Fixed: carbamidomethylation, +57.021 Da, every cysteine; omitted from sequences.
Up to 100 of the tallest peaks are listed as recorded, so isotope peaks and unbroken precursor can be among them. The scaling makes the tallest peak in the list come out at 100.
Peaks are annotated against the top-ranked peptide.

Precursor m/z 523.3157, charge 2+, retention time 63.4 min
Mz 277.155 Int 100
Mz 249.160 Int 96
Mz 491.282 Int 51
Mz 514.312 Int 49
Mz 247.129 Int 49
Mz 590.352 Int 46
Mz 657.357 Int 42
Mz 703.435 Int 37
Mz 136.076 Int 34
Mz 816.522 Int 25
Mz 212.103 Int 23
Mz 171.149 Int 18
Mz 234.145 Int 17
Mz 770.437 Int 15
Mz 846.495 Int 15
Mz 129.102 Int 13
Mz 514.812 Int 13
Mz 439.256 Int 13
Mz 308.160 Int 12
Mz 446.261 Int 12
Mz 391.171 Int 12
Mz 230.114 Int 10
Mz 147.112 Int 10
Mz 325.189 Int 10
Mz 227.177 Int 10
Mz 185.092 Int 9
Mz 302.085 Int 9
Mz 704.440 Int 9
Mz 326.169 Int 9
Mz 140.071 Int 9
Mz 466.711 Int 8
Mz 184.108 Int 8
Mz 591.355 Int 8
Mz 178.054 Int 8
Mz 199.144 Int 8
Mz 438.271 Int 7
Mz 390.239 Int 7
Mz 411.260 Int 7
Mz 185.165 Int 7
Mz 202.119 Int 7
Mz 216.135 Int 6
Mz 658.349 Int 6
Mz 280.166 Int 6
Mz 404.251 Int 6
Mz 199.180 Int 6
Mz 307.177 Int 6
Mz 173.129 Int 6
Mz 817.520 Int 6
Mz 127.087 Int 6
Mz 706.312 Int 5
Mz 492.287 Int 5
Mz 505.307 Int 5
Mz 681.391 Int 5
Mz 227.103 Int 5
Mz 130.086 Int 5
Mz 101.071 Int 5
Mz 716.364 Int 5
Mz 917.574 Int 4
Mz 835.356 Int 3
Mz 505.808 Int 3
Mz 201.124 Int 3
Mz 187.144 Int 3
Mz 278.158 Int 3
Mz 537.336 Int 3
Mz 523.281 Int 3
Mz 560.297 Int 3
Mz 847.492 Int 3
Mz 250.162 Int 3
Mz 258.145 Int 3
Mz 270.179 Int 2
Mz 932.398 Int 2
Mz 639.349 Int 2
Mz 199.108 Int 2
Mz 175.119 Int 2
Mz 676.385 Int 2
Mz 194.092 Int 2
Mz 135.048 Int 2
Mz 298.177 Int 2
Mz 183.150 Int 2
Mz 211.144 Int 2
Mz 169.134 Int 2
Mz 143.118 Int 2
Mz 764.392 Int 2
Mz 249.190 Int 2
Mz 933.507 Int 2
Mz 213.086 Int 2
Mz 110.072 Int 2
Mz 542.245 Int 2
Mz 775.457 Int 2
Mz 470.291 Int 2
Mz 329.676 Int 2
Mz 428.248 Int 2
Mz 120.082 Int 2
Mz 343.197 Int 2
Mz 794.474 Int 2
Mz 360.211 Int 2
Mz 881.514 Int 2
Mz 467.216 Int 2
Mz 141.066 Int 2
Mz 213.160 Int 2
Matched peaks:
147.112  y1
234.145  y2
404.251  y4
491.282  y5
590.352  y6
703.435  y7
816.522  y8
917.574  y9
230.114  b2
343.197  b3
129.102  y1-H2O
130.086  y1-NH3
216.135  y2-H2O
212.103  b2-H2O
213.086  b2-NH3
325.189  b3-H2O
326.169  b3-NH3
438.271  b4-H2O
439.256  b4-NH3
537.336  b5-H2O
681.391  b7-H2O
794.474  b8-H2O
881.514  b9-H2O
101.071  a1
202.119  a2
514.312  precursor-H2O++
258.145  SGL internal
492.287  y5 iso1
514.812  precursor-H2O++ iso1
591.355  y6 iso1
704.440  y7 iso1
817.520  y8 iso1
Match: QTILVSGLSK (very strong)
Molecular formula: C46H84N12O15
Bond coverage: 8 of 9
Stretches of unproven order: G7-L8

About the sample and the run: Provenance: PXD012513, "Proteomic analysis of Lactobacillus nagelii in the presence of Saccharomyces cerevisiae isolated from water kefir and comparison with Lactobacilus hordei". Cultures TCA-precipitated, acetone washed, urea lysis with glass-bead disruption, DTT reduction, chloroacetamide alkylation, trypsin digestion, C18 desalting; nanoLC C18 120 min gradient on Q Exactive HF, data-dependent HCD, label-free. Experimental condition: organism: Liquorilactobacillus hordei; strain: TMW 1.1822; material: whole culture cells; treatment: none (single culture); time: 10 hour; medium: water kefir medium. Proteins were proteolysed with trypsin. Acquisition: HCD on Q Exactive HF.